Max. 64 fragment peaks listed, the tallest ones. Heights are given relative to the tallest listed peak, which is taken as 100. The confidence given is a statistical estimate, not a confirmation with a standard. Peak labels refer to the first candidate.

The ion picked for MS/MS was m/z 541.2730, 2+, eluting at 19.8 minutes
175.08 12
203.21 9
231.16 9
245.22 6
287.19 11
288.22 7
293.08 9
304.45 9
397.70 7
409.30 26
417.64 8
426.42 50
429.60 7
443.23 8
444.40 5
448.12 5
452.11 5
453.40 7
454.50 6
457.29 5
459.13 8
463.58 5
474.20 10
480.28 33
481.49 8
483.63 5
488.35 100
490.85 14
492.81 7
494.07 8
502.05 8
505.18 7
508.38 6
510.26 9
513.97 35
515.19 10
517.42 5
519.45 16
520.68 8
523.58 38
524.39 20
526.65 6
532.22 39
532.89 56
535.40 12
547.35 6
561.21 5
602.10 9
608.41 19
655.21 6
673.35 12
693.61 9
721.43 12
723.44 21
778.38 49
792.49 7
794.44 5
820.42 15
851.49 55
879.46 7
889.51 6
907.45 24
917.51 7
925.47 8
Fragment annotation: 175.08 is y1; 409.30 is y3; 480.28 is y4; 608.41 is y5; 723.44 is y6; 794.44 is y7; 397.70 is y7^2; 851.49 is y8; 426.42 is y8^2; 490.85 is y9^2; 231.16 is b2; 474.20 is b5; 673.35 is b7; 907.45 is b9; 889.51 is b9-H2O; 203.21 is a2; 879.46 is a9; 532.22 is precursor-H2O^2
Possible peptides:
1. TEGADKAPHR (99%)
Monoisotopic mass: 1080.5312 Da | Matched intensity: 37% | Backbone bonds with an ion: 8 of 9 | Neutral mass: 1080.531 Da | Termini: one end was not made by the enzyme

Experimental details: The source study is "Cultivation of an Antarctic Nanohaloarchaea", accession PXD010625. Recorded for this sample: run type: fraction series; organism: Candidatus Nanohaloarchaeum antarcticus with Halorubrum lacusprofundi (enrichment co-culture); material: cells (whole cell protein extract); extract: SDS-PAGE gel slice, in-gel trypsin digest; fraction: gel slice 52-95 kDa. enzyme=trypsin. Source instrument: Orbitrap Fusion Lumos. Fragment tolerance: 0.5 m/z.